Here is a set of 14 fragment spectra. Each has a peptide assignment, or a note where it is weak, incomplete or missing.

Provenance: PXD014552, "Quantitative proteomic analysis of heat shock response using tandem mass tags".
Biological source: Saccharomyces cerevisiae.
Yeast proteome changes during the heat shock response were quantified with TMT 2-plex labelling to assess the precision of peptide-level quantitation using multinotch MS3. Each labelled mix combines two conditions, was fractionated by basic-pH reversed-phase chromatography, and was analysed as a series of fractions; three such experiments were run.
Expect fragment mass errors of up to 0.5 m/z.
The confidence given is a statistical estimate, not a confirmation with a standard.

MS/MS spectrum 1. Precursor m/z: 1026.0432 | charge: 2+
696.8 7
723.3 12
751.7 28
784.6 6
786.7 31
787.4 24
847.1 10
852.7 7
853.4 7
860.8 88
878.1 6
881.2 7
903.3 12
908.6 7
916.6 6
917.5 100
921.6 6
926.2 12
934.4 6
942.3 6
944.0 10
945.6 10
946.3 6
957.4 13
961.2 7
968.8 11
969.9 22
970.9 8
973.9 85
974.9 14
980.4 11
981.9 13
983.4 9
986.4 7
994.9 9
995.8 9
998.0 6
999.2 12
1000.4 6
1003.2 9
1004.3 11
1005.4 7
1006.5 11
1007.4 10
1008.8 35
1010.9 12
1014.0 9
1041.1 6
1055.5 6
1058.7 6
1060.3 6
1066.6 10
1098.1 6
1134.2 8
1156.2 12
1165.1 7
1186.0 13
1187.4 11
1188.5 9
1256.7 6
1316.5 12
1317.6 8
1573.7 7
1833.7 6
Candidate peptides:
- (+229.16)-SRLC(+57.02)QAIEEGAGAFLLS: 99%
Theoretical neutral mass: 2050.0720 Da; Matched intensity: 40%
Peak labels:
b6+: 945.6
b7+: 1058.7
b8+: 1187.4
b9+: 1316.5
b13++: 786.7
b14++: 860.8
b16++: 973.9
a6+ or b15++: 917.5
b8+ 13C: 1188.5
b9+ 13C: 1317.6

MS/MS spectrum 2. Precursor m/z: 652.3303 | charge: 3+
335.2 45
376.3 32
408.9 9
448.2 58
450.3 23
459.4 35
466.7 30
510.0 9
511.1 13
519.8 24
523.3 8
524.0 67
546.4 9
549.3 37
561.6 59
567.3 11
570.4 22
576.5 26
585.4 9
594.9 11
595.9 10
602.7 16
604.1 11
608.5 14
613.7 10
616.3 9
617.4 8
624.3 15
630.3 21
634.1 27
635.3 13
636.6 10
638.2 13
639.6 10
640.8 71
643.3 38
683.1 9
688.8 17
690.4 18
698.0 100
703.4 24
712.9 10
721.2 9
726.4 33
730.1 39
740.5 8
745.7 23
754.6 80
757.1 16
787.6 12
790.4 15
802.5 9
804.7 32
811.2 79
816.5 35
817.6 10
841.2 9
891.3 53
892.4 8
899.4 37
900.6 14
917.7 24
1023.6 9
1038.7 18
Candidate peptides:
- (+229.16)-GMMPGLTFSNELIC(+57.02)R: 99%
Theoretical neutral mass: 1953.9678 Da; Matched intensity: 50%
Peak labels:
y2+: 335.2
y3+: 448.2
y5+: 690.4
y6+: 804.7
y8+: 1038.7
y8++: 519.8
y9++: 570.4
b3+: 549.3
b5+: 703.4
b6+: 816.5
b7+: 917.7
b7++: 459.4
b9++: 576.5
b11++: 698.0
b12++: 754.6
b13++: 811.2
b8-H2O++: 524.0
b14++ or y7+: 891.3
b6+ 13C: 817.6

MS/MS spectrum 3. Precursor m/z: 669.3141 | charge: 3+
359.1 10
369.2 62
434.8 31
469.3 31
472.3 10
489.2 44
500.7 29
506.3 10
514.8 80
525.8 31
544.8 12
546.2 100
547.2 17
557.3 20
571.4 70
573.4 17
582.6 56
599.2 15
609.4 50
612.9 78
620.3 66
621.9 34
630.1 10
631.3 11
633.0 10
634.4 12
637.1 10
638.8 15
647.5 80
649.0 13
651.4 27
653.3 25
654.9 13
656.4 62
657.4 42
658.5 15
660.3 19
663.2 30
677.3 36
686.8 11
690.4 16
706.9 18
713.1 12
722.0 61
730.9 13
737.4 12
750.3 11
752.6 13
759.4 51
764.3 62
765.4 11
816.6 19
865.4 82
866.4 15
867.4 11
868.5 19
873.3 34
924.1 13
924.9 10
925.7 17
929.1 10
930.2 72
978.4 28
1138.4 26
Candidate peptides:
- (+229.16)-ELHQMC(+57.02)LTSMGPC(+57.02)GR: 99%
Theoretical neutral mass: 2004.9205 Da; Matched intensity: 49%
Peak labels:
y4+: 489.2
y5+: 546.2
y6+: 677.3
y7+: 764.3
y8+: 865.4
y9+: 978.4
y10+: 1138.4
b1+: 359.1
b2+: 472.3
b3+: 609.4
b4+: 737.4
b4++: 369.2
b5+: 868.5
b5++: 434.8
b6++: 514.8
b7++: 571.4
b8++: 621.9
b10++: 730.9
b11++: 759.4
y6-NH3+: 660.3
b10-H2O++: 722.0
b11-H2O++: 750.3
y5+ 13C: 547.2
y7+ 13C: 765.4
y8+ 13C: 866.4

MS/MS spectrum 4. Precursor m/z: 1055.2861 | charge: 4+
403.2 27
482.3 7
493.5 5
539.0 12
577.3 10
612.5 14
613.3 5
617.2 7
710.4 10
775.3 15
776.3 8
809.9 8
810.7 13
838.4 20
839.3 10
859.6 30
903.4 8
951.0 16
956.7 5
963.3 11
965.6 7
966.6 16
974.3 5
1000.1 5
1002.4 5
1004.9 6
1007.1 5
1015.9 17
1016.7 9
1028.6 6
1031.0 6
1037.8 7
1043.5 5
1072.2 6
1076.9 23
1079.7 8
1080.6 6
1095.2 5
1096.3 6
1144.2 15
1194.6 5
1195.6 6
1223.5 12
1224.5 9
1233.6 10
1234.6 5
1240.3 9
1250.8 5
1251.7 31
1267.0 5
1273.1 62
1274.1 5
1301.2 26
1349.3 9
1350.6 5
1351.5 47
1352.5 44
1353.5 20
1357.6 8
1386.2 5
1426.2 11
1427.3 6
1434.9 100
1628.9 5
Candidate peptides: no confident match

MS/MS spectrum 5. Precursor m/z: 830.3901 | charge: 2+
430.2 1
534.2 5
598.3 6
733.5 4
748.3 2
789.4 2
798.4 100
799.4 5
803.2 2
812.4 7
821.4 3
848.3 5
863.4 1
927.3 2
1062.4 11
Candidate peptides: none found

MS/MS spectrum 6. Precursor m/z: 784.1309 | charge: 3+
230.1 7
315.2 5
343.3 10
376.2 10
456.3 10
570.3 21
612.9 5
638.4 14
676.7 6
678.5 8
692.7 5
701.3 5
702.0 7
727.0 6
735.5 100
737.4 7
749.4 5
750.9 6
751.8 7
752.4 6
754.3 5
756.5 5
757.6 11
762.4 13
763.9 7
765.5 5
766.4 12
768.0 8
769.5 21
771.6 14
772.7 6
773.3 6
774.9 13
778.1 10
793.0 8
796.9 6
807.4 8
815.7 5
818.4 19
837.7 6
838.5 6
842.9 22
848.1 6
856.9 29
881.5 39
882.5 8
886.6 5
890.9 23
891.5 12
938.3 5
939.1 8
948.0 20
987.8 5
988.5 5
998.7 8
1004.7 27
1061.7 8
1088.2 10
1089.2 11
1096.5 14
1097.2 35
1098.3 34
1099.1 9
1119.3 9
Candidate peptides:
- (+229.16)-ILNPVDNK(+229.16)C(+57.02)TVYVK(+229.16): 99%
Theoretical neutral mass: 2349.3699 Da; Matched intensity: 51%
Peak labels:
y1+: 376.2
y3+: 638.4
y4+: 737.4
y6+: 998.7
y7++: 678.5
y8++: 735.5
y9++: 793.0
y10++: 842.9
y11++: 890.9
y12++: 948.0
y13++: 1004.7
b1+: 343.3
b2+: 456.3
b3+: 570.3
b5+: 766.4
b6+: 881.5
b10++: 807.4
b11++: 856.9
b5-NH3+: 749.4
a1+: 315.2
prec-H2O+++: 778.1
b6+ 13C: 882.5

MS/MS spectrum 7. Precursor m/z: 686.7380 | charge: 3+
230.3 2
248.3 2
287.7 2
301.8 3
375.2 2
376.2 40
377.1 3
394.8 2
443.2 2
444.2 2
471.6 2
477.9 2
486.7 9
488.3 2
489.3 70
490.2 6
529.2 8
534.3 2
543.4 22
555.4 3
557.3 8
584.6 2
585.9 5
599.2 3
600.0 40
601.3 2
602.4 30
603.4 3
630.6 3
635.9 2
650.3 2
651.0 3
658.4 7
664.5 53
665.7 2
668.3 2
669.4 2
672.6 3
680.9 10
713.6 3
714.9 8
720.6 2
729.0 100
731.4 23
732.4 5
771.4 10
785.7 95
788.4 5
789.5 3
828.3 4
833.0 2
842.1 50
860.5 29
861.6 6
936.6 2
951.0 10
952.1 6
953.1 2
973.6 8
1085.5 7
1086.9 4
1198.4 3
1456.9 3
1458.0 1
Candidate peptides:
- (+229.16)-NEEK(+114.04)EQLIK(+114.04)LK(+229.16): 95%
Theoretical neutral mass: 2057.1886 Da; Matched intensity: 70%
Peak labels:
y1+: 376.2
y2+: 489.3
y3+: 731.4
y6+: 1085.5
y6++: 543.4
y8+: 1456.9
y8++: 729.0
b3+: 602.4
b5+: 973.6
b8++: 664.5
b9++: 785.7
b10++: 842.1
prec-H2O+++: 680.9
y1+ 13C: 377.1
y2+ 13C: 490.2
b3+ 13C: 603.4
y3+ 13C: 732.4
y8+ 13C: 1458.0

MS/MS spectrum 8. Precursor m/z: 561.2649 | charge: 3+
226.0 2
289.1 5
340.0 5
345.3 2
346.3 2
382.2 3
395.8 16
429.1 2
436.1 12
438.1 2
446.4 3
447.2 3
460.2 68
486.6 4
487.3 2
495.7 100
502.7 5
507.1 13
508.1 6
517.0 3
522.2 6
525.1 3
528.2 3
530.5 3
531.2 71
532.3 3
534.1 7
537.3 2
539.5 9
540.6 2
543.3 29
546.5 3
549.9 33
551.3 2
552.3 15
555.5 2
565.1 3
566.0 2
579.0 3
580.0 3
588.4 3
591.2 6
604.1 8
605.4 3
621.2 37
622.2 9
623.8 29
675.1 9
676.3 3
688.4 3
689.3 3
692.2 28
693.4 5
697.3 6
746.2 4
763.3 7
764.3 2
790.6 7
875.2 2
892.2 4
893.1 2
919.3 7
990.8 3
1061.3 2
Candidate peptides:
- (+229.16)-DYGPQEAANAM(+15.99)NR: 99%
Theoretical neutral mass: 1680.7729 Da; Matched intensity: 69%
Peak labels:
y2+: 289.1
y3+: 436.1
y4+: 507.1
y5+: 621.2
y6+: 692.2
y7+: 763.3
y7++: 382.2
y8+: 892.2
b1+: 345.3
b3+: 565.1
b5++: 395.8
b6+: 919.3
b6++: 460.2
b7++: 495.7
b8+: 1061.3
b8++: 531.2
b10++: 623.8
b11++: 697.3
y5-NH3+: 604.1
y6-NH3+: 675.1
a3+: 537.3
y5+ 13C: 622.2
y6-NH3+ 13C: 676.3
y6+ 13C: 693.4
y7+ 13C: 764.3
y8+ 13C: 893.1

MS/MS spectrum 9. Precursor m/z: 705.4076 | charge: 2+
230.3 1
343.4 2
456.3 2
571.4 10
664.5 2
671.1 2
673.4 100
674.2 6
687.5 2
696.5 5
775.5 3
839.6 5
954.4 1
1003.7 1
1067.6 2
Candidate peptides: no confident match

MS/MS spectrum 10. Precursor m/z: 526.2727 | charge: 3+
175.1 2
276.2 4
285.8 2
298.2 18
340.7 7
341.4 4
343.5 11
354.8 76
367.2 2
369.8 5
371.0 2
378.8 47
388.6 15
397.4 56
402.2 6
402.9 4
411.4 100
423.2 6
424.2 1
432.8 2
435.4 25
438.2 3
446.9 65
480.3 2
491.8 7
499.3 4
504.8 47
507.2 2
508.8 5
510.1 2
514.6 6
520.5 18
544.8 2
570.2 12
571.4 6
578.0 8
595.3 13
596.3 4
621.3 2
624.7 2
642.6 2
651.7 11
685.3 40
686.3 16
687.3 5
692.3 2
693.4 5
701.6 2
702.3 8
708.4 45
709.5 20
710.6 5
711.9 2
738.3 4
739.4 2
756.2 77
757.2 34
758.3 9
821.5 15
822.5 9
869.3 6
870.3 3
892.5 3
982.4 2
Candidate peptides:
- (+229.16)-HLDLIADM(+15.99)M(+15.99)TR: 99%
Theoretical neutral mass: 1575.7952 Da; Matched intensity: 81%
Peak labels:
y1+: 175.1
y2+: 276.2
y3+: 423.2
y4+: 570.2
y5+: 685.3
y5++: 343.5
y6+: 756.2
y6++: 378.8
y7+: 869.3
y7++: 435.4
y8+: 982.4
y8++: 491.8
b1+: 367.2
b2+: 480.3
b3+: 595.3
b3++: 298.2
b4+: 708.4
b4++: 354.8
b5+: 821.5
b5++: 411.4
b6+: 892.5
b6++: 446.9
b7++: 504.8
b8++: 578.0
b9++: 651.7
y6-H2O+: 738.3
prec-H2O+++: 520.5
y3+ 13C: 424.2
b3+ 13C: 596.3
y5+ 13C: 686.3
b4+ 13C: 709.5
y6-H2O+ 13C: 739.4
y6+ 13C: 757.2
b5+ 13C: 822.5
y7+ 13C: 870.3

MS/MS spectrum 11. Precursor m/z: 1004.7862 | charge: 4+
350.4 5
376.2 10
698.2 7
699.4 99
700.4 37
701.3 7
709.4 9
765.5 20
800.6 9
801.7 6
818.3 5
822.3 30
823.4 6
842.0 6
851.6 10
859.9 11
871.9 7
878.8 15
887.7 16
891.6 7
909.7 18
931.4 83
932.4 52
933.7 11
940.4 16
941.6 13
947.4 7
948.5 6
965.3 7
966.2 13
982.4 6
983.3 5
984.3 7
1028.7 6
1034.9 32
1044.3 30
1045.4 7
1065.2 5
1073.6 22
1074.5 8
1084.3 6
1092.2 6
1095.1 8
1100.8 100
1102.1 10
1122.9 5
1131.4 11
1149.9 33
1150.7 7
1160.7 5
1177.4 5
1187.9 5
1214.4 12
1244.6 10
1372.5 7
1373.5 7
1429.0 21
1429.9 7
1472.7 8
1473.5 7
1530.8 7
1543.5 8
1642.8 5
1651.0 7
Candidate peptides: no peptide assigned

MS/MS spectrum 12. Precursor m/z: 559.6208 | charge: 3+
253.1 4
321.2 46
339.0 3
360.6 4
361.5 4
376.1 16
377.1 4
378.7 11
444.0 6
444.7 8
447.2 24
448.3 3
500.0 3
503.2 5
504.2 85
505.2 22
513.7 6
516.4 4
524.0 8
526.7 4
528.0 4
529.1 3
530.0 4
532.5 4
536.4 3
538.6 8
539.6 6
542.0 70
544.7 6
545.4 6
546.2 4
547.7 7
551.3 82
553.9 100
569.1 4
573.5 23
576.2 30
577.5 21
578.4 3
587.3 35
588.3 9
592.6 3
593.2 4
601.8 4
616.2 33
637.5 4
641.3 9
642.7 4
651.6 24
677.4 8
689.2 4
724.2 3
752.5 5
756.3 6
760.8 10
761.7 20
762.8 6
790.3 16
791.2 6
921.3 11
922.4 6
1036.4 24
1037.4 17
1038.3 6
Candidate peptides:
- (+229.16)-AC(+57.02)DTLMDHGAK(+229.16): 99%
Theoretical neutral mass: 1675.8428 Da; Matched intensity: 65%
Peak labels:
y1+: 376.1
y2+: 447.2
y3+: 504.2
y4+: 641.3
y4++: 321.2
y5+: 756.3
y5++: 378.7
y8++: 551.3
b3+: 576.2
b5+: 790.3
b6+: 921.3
b7+: 1036.4
b8++: 587.3
b9++: 616.2
b10++: 651.6
prec-H2O+++: 553.9
y1+ 13C: 377.1
y2+ 13C: 448.3
y3+ 13C: 505.2
b5+ 13C: 791.2
b6+ 13C: 922.4
b7+ 13C: 1037.4

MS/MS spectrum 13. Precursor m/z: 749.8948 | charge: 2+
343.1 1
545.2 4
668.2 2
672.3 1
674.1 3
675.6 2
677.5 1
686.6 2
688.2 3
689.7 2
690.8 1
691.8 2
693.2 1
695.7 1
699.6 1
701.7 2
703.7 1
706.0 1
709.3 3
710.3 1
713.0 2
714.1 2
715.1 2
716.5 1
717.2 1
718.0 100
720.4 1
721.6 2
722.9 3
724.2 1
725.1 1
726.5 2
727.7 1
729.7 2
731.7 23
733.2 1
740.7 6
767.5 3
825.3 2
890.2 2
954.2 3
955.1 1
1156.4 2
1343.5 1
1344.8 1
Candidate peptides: no reliable match

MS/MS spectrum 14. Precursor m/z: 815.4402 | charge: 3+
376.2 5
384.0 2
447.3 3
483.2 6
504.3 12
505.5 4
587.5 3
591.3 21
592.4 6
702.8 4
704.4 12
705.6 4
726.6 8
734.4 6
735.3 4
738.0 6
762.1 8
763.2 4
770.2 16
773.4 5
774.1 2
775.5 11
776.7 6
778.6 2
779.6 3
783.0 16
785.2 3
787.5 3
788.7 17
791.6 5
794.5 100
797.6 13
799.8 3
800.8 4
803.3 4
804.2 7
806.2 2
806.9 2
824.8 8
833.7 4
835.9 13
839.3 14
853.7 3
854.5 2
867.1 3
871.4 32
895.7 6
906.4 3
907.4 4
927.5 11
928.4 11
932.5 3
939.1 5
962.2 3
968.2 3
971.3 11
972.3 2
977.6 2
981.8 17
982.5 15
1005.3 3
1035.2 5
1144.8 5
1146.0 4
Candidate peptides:
- (+229.16)-K(+229.16)FPC(+57.02)NSM(+15.99)QAMALSGAK(+229.16): 90%
- (+229.16)-K(+229.16)FPC(+57.02)NSMQAM(+15.99)ALSGAK(+229.16): 5%
The peaks do not settle the modification site.
Theoretical neutral mass: 2443.2994 Da; Matched intensity: 32%
Peak labels (first sequence):
y1+: 376.2
y2+: 447.3
y3+: 504.3
y4+: 591.3
y5+: 704.4
y6+: 775.5
y7+: 906.4
y8+: 977.6
b1+: 587.5
b9++: 770.2
b10++: 835.9
b11++: 871.4
b12++: 927.5
b13++: 971.3
b15++: 1035.2
y3+ 13C: 505.5
y4+ 13C: 592.4
y5+ 13C: 705.6